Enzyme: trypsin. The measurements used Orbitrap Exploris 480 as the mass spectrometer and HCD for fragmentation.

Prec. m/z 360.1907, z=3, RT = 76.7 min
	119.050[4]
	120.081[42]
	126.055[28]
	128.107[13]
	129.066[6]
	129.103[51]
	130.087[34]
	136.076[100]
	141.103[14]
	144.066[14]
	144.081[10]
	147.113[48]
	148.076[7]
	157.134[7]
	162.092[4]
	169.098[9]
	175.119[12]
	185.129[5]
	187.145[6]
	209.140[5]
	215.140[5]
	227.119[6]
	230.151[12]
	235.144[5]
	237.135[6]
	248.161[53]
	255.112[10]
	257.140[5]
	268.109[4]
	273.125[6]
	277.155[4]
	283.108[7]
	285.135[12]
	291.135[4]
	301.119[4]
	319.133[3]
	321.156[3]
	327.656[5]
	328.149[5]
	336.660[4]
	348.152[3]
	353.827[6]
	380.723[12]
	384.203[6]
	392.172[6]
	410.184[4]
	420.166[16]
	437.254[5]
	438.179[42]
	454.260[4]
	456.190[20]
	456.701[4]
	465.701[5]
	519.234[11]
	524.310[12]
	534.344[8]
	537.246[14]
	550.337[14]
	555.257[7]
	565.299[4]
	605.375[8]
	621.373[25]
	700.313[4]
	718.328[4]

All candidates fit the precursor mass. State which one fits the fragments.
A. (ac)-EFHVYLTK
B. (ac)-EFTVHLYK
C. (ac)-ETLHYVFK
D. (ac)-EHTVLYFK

Candidate A: (ac)-EFHVYLTK.

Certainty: 85%
Interpreted peaks: imm. F at 120.081, y_1-H2O at 129.103, y_1-NH3 at 130.087, imm. Y at 136.076, a_1 at 144.066, y_1 at 147.113, int. LT-CO at 187.145, int. HV-CO at 209.140, int. LT at 215.140, y_2-H2O at 230.151, int. HV at 237.135, y_2 at 248.161, int. FH-CO at 257.140, int. YL at 277.155, int. FH at 285.135, a_2 at 291.135, b_2-H2O at 301.119, b_2 at 319.133, y_6^2+ at 380.723, int. FHV at 384.203, b_3-H2O at 438.179, y_7^2+ at 454.260, b_3 at 456.190, y_4 at 524.310, b_4-H2O at 537.246, b_4 at 555.257, y_5-H2O at 605.375, b_5-H2O at 700.313, b_5 at 718.328